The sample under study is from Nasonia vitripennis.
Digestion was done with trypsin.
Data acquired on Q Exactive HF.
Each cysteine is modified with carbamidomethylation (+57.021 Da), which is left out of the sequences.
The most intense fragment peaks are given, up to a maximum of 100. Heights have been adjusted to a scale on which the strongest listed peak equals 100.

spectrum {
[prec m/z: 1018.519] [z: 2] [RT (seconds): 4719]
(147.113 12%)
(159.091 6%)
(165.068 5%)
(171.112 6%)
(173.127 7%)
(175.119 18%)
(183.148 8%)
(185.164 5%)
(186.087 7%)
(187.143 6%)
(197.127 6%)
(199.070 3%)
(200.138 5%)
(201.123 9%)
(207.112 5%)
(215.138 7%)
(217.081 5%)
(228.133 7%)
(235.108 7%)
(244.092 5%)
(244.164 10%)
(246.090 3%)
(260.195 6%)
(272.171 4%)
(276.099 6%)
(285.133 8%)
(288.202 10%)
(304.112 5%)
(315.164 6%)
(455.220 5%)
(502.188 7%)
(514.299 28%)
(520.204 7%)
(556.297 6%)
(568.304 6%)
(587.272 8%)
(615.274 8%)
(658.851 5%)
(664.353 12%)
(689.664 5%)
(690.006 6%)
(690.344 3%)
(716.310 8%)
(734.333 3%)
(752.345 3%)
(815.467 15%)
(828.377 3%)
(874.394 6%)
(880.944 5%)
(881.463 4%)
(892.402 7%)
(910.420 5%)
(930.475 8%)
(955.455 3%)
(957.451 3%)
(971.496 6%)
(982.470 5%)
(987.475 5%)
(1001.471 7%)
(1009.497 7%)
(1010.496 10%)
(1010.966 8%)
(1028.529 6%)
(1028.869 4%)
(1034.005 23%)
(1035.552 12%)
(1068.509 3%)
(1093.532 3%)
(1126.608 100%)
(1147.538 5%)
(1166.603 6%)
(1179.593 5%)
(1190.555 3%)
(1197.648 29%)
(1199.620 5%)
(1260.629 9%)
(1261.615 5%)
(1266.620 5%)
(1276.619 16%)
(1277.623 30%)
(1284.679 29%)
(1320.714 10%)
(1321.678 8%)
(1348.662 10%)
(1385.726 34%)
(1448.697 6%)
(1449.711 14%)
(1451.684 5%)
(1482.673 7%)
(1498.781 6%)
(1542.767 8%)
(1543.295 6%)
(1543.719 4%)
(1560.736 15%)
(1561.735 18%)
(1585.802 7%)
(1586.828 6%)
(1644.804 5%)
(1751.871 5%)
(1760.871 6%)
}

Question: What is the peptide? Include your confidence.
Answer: SFSESLTSAPVDTSLPELR (90%)

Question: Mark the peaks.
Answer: 175.119 -> y1, 207.112 -> a2, 235.108 -> b2, 288.202 -> y2, 304.112 -> SES internal, 514.299 -> y4, 520.204 -> b5-H2O, 734.333 -> b7-H2O, 752.345 -> b7, 815.467 -> y7, 892.402 -> b9-H2O, 910.420 -> b9, 1126.608 -> y10, 1197.648 -> y11, 1284.679 -> y12, 1385.726 -> y13

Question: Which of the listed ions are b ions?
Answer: b2, b7 and b9.